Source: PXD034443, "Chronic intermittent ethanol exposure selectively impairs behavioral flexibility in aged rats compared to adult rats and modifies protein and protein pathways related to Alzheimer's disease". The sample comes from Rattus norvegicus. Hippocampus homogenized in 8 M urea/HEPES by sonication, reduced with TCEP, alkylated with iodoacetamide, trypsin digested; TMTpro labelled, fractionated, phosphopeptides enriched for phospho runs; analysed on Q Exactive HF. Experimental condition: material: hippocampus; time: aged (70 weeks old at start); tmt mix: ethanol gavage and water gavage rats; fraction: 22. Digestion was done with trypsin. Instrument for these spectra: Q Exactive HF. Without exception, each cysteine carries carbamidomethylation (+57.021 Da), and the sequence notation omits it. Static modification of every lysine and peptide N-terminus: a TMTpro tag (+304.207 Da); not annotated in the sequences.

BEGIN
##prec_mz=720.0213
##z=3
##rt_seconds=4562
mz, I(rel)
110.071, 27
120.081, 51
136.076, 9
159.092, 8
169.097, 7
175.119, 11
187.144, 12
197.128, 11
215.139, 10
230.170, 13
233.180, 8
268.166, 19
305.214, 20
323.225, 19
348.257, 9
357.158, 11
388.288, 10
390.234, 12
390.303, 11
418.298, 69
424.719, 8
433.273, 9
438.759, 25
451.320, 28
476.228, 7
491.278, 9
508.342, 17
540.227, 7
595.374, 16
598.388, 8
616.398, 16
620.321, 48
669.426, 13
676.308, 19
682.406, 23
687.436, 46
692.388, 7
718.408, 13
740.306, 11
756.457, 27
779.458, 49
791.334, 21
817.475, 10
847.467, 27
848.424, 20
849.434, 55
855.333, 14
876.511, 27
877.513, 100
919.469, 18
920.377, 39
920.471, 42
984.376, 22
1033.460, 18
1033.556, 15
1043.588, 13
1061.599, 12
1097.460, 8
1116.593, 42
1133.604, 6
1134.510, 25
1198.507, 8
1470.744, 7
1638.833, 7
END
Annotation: y1 at 175.119, intact tag at 305.214, a1 at 390.303, b1 at 418.298, y4-CH4SO at 476.228, y4 at 540.227, b3-H2O at 598.388, b3 at 616.398, b4-H2O at 669.426, y6-CH4SO at 676.308, b4 at 687.436, y6 at 740.306, y7-CH4SO at 791.334, b5 at 847.467, y7 at 855.333, y8-CH4SO at 920.377, y8 at 984.376, y9-CH4SO at 1033.460, b7-H2O at 1043.588, b7 at 1061.599, y9 at 1097.460, y10-CH4SO at 1134.510, y10 at 1198.507
Interpretation: IPTACITIEDAEMM(+15.99)SR (50%); alternatively IPTACITIEDAEM(+15.99)MSR (45%)
Localization is not certain.
Probably co-isolated: ADEVEALTFPPSSGK [z=3] - y1 at 451.320, b2 at 491.278, y2 at 508.342, y3 at 595.374, b3 at 620.321, y4 at 682.406, y5 at 779.458, y6 at 876.511, b6 at 919.469, b8 at 1133.604